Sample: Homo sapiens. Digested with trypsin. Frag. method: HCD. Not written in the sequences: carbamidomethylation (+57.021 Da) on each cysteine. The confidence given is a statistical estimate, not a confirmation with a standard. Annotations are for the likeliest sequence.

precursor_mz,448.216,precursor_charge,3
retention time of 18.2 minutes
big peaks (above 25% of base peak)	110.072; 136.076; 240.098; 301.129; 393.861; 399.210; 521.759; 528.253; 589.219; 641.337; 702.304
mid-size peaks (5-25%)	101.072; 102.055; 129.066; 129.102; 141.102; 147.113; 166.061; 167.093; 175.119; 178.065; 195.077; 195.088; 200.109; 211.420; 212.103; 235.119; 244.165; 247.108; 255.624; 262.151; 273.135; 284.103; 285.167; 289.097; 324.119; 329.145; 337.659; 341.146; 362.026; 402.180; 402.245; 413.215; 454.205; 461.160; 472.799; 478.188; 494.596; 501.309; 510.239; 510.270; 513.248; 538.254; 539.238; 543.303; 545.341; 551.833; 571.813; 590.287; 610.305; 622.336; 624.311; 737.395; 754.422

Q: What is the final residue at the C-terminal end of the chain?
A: R = arginine.

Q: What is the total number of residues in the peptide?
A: 10 residues.

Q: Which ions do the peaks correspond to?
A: {"y4": 528.253, "Imm-H": 110.072, "y3": 399.210, "y9+++": 393.861, "b2": 301.129, "b5": 702.304, "y5": 641.337, "b4": 589.219, "Imm-Y": 136.076, "y8++": 521.759, "y6": 754.422, "y1": 175.119, "y2": 262.151, "internal-CQ": 289.097, "Imm-E": 102.055, "y9++": 590.287, "a2": 273.135, "y3++": 200.109, "internal-CQL": 402.180, "internal-HCQL": 539.238, "y4-H2O": 510.239, "b3": 461.160, "y6-NH3": 737.395, "y4-H2O++": 255.624, "y5-NH3": 624.311, "y8-NH3++": 513.248, "Imm-Q": 101.072}

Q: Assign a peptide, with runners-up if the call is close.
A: YHCQLIEHSR
Posterior probability: 0.99